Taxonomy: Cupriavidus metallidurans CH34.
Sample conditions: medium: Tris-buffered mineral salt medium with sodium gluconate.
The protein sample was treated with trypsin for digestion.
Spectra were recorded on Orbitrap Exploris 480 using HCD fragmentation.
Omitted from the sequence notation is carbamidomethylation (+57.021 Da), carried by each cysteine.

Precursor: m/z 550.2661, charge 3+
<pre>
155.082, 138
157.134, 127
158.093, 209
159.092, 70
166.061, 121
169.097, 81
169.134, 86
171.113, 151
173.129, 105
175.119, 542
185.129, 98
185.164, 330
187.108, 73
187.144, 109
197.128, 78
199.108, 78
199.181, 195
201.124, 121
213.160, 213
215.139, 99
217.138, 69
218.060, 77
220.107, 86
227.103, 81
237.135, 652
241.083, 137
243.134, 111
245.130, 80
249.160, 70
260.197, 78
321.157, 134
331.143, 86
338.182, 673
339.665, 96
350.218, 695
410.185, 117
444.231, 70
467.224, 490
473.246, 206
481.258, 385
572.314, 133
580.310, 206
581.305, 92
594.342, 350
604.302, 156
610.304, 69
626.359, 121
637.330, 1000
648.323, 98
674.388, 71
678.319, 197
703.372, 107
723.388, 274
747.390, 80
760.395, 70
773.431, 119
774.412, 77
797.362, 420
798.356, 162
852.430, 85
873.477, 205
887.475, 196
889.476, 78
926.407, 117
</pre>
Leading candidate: VHIMLEECGLEYR (0.99)
Elemental formula: C71H113N19O22S2
Precursor mass error: +1.0 ppm
Intensity explained: 58%
Cleavages seen: 11 of 12
Protein: Glutathione S-transferase (gstI, Q1LPS3)
Organism: Cupriavidus metallidurans
Residues whose order the peaks leave open: V1-H2
Assignments: y(1) 175.119, y(2) 338.182, y(3) 467.224, y(4) 580.310, y(5) 637.330, y(6) 797.362, y(7) 926.407, b(2) 237.135, b(3) 350.218, b(4) 481.258, b(5) 594.342, b(6) 723.388, b(7) 852.430, y(1)-NH3 158.093, y(2)-NH3 321.157, int GL 171.113, int LE-CO 215.139, int IM-CO 217.138, int CG 218.060, int LE 243.134, int IM 245.130, int CGL 331.143